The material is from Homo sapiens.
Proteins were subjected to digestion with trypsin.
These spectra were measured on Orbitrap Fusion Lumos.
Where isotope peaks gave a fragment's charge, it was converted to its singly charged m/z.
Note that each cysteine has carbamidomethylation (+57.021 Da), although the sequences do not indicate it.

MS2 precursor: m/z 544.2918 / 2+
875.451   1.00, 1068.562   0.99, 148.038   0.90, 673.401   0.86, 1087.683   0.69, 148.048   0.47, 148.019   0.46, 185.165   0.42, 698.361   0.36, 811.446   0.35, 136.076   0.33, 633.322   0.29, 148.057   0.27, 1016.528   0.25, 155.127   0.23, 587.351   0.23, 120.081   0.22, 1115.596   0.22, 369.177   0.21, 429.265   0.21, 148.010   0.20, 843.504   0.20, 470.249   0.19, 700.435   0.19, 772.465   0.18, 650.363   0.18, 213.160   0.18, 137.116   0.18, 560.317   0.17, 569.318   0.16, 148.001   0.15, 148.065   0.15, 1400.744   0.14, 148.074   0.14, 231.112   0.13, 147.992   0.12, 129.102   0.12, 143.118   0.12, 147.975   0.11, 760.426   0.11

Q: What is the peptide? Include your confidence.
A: EDAVLEYLK(+8.01)
Est. probability: 99%

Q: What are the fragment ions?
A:
155.127	y1 +K(+8.01)
560.317	y4 +EYL
673.401	y5 +L
772.465	y6 +V
843.504	y7 +A
137.116	y1-H2O
136.076	imm. Y